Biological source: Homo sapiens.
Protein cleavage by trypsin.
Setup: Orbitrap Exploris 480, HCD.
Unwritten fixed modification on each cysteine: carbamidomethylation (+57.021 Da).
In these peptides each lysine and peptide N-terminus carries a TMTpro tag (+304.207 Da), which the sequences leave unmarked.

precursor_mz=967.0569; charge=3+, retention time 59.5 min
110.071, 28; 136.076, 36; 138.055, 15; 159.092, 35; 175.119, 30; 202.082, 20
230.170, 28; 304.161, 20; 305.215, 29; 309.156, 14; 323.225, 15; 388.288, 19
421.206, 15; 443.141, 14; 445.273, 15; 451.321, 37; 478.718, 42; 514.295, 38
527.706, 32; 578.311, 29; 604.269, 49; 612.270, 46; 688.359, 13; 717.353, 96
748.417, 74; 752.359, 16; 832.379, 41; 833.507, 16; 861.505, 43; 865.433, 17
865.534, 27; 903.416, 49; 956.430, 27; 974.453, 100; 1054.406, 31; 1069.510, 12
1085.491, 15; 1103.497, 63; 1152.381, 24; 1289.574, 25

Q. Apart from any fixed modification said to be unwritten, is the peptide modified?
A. Yes. The peptide carries the following: phosphorylation on S1 and phosphorylation on S3.

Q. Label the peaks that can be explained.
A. y1 (175.119); y2 (304.161); y5 (604.269); y6 (717.353); y7 (832.379); y8 (903.416); y9 (974.453); y10 (1103.497); y11 (1289.574); b7 (1152.381); y10-H2O (1085.491); b2-H3PO4 (445.273); b3-H3PO4 (612.270); b7-H3PO4 (1054.406); SN internal (202.082); PDDD internal (443.141); Imm-W (159.092); cleaved tag (305.215)

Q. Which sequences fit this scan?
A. {"S[+79.9663]AS[+79.9663]PDDDLGSSNWEAADLGNEER": "confident, 99%"}

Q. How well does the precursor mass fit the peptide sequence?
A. The theoretical m/z is 967.0591, which gives an error of -2.3 ppm.

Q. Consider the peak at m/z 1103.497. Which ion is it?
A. The peak at m/z 1103.497 is y10: the last 10 residues (EAADLGNEER), charge 1+.

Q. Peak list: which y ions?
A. y1, y2, y5, y6, y7, y8, y9, y10 and y11.

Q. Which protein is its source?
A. Small acidic protein (SMAP, O00193), residues 15 to 37.